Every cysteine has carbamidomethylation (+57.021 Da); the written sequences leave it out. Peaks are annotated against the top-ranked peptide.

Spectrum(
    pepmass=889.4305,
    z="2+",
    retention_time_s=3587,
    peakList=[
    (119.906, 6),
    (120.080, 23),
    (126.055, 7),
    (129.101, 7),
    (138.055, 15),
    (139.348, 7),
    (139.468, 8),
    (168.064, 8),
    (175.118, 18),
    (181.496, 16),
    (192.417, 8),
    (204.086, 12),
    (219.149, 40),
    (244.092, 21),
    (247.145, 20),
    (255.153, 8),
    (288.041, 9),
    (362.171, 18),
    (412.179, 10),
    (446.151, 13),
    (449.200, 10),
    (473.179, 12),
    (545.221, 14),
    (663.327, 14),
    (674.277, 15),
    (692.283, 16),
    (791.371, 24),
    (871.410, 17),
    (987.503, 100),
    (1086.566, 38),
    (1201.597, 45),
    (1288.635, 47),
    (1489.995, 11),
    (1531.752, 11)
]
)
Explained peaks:
immonium F: 120.080
y1: 175.118
a2: 219.149
int(DQ): 244.092
b2: 247.145
b3: 362.171
int(DQSD): 446.151
int(PGASC): 473.179
y6: 663.327
b6-H2O: 674.277
b6: 692.283
b7: 791.371
y9-NH3: 871.410
y10: 987.503
y11: 1086.566
y12: 1201.597
y13: 1288.635
Peptide candidates:
1. FVDQSDVVPGASCVAAR (confidence 99%)
Mods: only the fixed ones
Elemental formula: C75H120N22O26S
Calculated mass: 1776.8465 Da
Mass error: -0.0 ppm
Matched intensity: 74%
Cleavages seen: 8 of 16
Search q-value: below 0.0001
From protein: Uncharacterized protein (TGME49_295650, A0A125YFC5)
Residues: 134-150
Protein's organism: Toxoplasma gondii
Neutral mass: 1776.846 Da

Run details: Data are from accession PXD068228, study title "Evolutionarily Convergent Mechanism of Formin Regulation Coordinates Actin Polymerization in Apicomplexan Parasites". The sample analysed here came from Toxoplasma gondii ME49. Conditions of this sample: strain: ME49; extract: in-gel tryptic digest. The peptides come from proteins digested with trypsin. Recorded on Orbitrap Eclipse.